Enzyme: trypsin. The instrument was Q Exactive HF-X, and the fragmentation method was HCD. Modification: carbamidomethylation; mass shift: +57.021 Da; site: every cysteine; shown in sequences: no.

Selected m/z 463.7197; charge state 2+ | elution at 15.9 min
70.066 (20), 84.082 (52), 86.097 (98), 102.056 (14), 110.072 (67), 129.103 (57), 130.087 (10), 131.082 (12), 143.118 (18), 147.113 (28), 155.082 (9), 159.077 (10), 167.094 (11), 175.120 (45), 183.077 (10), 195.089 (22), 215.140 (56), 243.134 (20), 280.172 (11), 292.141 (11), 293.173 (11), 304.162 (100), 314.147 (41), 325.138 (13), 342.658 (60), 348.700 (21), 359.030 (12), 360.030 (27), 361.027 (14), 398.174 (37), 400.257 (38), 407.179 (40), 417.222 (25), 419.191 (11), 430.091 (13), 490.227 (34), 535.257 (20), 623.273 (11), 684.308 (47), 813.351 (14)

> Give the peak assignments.
y1 175.120, y2 304.162, y3 419.191, y4 490.227, y5^2+ 314.147, y6 684.308, y6^2+ 342.658, y7 813.351, y7^2+ 407.179, b2 243.134, y7-18^2+ 398.174, a2 215.140, int. GH-28 167.094, int. GH 195.089, Imm-L/I 86.097, Imm-E 102.056, Imm-H 110.072

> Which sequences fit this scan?
LEGHADER
Estimated confidence: very strong

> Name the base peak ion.
It is y2 at m/z 304.162: the last 2 residues (ER), charge 1+.

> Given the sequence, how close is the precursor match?
A theoretical m/z of 463.7200 puts the error at -0.6 ppm.

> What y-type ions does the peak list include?
y1, y2, y3, y4, y5, y6 and y7.